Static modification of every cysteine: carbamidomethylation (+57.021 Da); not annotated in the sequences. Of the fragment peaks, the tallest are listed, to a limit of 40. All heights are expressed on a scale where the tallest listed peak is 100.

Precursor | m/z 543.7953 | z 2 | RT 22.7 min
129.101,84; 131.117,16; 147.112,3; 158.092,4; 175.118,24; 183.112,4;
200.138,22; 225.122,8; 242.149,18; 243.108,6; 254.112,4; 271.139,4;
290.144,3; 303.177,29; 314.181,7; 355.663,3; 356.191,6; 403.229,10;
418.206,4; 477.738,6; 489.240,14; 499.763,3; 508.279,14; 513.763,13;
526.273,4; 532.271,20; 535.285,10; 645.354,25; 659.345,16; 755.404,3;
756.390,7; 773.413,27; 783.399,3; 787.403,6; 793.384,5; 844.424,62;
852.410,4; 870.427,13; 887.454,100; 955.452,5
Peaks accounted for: y1-NH3 = 158.092, y1 = 175.118, b2-NH3 = 183.112, b2 = 200.138, int NQ = 243.108, y2 = 290.144, b3 = 314.181, int NQL = 356.191, y3 = 403.229, y8-NH3^2 = 499.763, y8^2 = 508.279, y4 = 532.271, precursor-NH3^2 = 535.285, y5 = 645.354, y6-H2O = 755.404, y6-NH3 = 756.390, y6 = 773.413, y7-NH3 = 870.427, y7 = 887.454
Shortlist: {"AKNQLELDR": "99%"}
Mods: none
Calculated mass: 1085.5829 Da
Share of listed intensity explained: 50%
Bonds covered: 8 of 8
Protein: OmpA/MotB domain protein (Fjoh_0831, A5FLP9)
Observed mass: 1085.576 Da
Residues the ladder does not order: none
Likely also present: LQGQGIADQR [z=2] - b2 = 242.149, y2 = 303.177, y3 = 418.206, y4 = 489.240, y6 = 659.345, b8 = 783.399, y7 = 787.403, y8 = 844.424

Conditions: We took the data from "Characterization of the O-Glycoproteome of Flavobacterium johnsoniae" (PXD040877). The origin of the sample is Flavobacterium johnsoniae UW101. Enzyme used for proteolysis: trypsin. Data acquired on Orbitrap Fusion Lumos.